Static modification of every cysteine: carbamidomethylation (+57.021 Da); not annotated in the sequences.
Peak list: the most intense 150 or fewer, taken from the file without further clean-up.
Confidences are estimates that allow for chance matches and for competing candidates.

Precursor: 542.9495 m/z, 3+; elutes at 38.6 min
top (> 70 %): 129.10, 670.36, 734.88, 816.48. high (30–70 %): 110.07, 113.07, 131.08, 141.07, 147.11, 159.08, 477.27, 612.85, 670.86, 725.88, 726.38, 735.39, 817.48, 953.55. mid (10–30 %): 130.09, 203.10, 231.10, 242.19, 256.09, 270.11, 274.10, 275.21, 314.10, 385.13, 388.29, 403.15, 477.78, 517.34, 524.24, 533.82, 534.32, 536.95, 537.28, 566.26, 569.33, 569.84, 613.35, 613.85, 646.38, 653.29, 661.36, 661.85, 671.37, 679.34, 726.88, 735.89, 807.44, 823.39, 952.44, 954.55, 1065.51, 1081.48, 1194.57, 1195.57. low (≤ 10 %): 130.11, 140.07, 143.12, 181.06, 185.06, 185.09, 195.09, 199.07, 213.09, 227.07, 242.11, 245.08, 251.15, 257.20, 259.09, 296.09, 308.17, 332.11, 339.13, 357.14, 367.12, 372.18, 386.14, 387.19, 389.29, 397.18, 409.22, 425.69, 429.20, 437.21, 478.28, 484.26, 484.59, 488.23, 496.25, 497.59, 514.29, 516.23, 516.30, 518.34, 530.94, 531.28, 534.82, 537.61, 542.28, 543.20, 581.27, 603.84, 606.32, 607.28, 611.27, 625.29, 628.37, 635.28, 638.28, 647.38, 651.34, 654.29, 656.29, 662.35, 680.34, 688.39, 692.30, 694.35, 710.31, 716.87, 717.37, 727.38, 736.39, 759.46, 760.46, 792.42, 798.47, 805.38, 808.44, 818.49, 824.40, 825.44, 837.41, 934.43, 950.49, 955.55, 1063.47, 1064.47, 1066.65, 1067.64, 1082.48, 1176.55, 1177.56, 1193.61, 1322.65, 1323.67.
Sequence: GTEDSALHGIEELKK
Assignment confidence: 99%
Bonds covered: 13 of 14
Protein match: Glucokinase regulatory protein (GCKR, Q14397)
Taxon: Homo sapiens
Measured neutral mass: 1625.827 Da
Order not shown by the fragments: G1-T2
Annotation:
* 147.11 = y1 +K
* 275.21 = y2 +K
* 388.29 = y3 +L
* 517.34 = y4 +E
* 646.38 = y5 +E
* 759.46 = y6 +I
* 816.48 = y7 +G
* 477.27 = y8(2+) +H
* 533.82 = y9(2+) +L
* 569.33 = y10(2+) +A
* 612.85 = y11(2+) +S
* 670.36 = y12(2+) +D
* 734.88 = y13(2+) +E
* 159.08 = b2 +GT
* 403.15 = b4 +ED
* 129.10 = y1-H2O
* 130.09 = y1-NH3
* 257.20 = y2-H2O
* 798.47 = y7-H2O
* 603.84 = y11-H2O(2+)
* 661.36 = y12-H2O(2+)
* 661.85 = y12-NH3(2+)
* 725.88 = y13-H2O(2+)
* 141.07 = b2-H2O
* 270.11 = b3-H2O
* 385.13 = b4-H2O
* 656.29 = b7-H2O
* 397.18 = b8-H2O(2+)
* 425.69 = b9-H2O(2+)
* 611.27 = b12-H2O(2+)
* 131.08 = a2
* 536.95 = precursor-H2O(3+)
* 195.09 = int HG
* 203.10 = int TE-CO
* 213.09 = int TE-H2O
* 227.07 = int ED-H2O
* 231.10 = int TE
* 242.19 = int LK
* 245.08 = int ED
* 251.15 = int LH
* 256.09 = int DSA-H2O
* 259.09 = int EE
* 274.10 = int DSA
* 308.17 = int LHG
* 314.10 = int EDS-H2O
* 332.11 = int EDS
* 372.18 = int IEE
* 387.19 = int DSAL
* 409.22 = int SALH
* 429.20 = int GIEE
* 437.21 = int HGIE
* 110.07 = imm. H
* 130.11 = y1-H2O isotope
* 386.14 = b4-H2O isotope
* 389.29 = y3 isotope
* 477.78 = y8(2+) isotope
* 478.28 = y8(2+) 2nd isotope
* 518.34 = y4 isotope
* 534.32 = y9(2+) isotope
* 534.82 = y9(2+) 2nd isotope
* 537.28 = precursor-H2O(3+) isotope
* 537.61 = precursor-H2O(3+) 2nd isotope
* 569.84 = y10(2+) isotope
* 613.35 = y11(2+) isotope
* 613.85 = y11(2+) 2nd isotope
* 647.38 = y5 isotope
* 670.86 = y12(2+) isotope
* 671.37 = y12(2+) 2nd isotope
* 726.38 = y13-H2O(2+) isotope
* 726.88 = y13-H2O(2+) 2nd isotope
* 727.38 = y13-H2O(2+) 3rd isotope
* 735.39 = y13(2+) isotope
* 735.89 = y13(2+) 2nd isotope
* 736.39 = y13(2+) 3rd isotope
* 760.46 = y6 isotope
* 817.48 = y7 isotope
* 818.49 = y7 2nd isotope

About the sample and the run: The sample analysed here came from Homo sapiens. Peptide fragmentation: HCD.